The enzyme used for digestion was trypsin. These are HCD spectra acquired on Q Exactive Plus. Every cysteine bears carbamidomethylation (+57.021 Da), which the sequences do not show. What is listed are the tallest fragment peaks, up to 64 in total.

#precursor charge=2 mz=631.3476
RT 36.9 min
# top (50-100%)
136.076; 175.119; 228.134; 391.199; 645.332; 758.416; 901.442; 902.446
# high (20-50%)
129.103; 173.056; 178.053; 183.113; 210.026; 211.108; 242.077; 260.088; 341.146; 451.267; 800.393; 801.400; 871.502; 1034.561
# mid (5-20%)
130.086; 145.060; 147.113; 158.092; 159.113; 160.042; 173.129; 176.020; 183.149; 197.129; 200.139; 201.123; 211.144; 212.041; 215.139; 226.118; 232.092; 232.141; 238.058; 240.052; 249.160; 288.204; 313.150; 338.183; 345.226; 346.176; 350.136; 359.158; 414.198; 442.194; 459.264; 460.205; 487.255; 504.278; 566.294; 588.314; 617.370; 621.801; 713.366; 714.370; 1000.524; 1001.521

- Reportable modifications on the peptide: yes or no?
  The answer is no.

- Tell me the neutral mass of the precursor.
  1260.681 Da; that is (m/z − 1.00728) times 2.

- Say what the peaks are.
  * 175.119 = y1 +R
* 232.141 = y2 +G
* 345.226 = y3 +I
* 588.314 = y5 +NE
* 645.332 = y6 +G
* 758.416 = y7 +L
* 871.502 = y8 +I
* 1034.561 = y9 +Y
* 228.134 = b2 +LN
* 391.199 = b3 +Y
* 504.278 = b4 +I
* 617.370 = b5 +L
* 158.092 = y1-NH3
* 566.294 = y10-NH3++
* 211.108 = b2-NH3
* 487.255 = b4-NH3
* 200.139 = a2
* 414.198 = int. LGNE
* 136.076 = immonium Y

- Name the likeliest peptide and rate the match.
  LNYILGNEIGR, confident

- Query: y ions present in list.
  y1, y2, y3, y5, y6, y7, y8 and y9.